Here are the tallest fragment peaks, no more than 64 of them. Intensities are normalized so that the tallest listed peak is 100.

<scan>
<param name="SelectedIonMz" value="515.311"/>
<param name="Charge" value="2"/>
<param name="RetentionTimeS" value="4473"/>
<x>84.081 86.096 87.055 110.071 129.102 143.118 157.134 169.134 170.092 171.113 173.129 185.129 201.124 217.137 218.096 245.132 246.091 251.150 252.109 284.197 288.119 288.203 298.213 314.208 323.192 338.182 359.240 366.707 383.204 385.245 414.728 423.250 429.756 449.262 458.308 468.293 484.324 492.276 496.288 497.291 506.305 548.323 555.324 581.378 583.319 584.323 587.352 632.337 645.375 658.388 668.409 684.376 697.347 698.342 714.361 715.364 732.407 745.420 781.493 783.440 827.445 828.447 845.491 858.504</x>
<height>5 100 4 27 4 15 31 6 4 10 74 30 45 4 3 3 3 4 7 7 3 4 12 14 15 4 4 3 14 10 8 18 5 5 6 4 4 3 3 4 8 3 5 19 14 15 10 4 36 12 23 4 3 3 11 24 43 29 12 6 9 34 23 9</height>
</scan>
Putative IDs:
- ALLSPLM[Oxidation]RL: 0.99
Mods: oxidation on M7 | Monoisotopic mass: 1028.6052 Da | Source protein: Focadhesin (FOCAD, Q5VW36) | Residues: 1410-1418 | Taxon: Homo sapiens | Observed mass: 1028.607 Da
Fragment assignments: 86.096 imm(L/I), 732.407 y6, 645.375 y5, 157.134 a2, 185.129 b2, 668.409 y6-CH4SO, 845.491 y7, 581.378 y5-CH4SO, 423.250 y7(2+), 323.192 y5(2+), 314.208 int(LLS), 298.213 b3, 781.493 y7-CH4SO, 385.245 b4, 506.305 p-H2O(2+), 288.203 y2, 484.324 y4-CH4SO, 548.323 y4, 366.707 y6(2+)
Likely also present: GLLSAEVARL (2+), giving 171.113 b2, 284.197 b3, 359.240 y3, 458.308 y4, 587.352 y5, 658.388 y6, 745.420 y7, 858.504 y8

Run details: Organism(s): Homo sapiens. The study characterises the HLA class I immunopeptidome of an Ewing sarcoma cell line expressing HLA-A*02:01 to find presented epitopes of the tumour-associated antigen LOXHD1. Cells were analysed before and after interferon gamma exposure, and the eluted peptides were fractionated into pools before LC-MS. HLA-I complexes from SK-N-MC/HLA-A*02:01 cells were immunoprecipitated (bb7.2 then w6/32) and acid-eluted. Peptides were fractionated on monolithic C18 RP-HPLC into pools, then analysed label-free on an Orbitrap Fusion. Digestion protocol: none (no protease). Fragmentation: HCD; instrument: Orbitrap Fusion.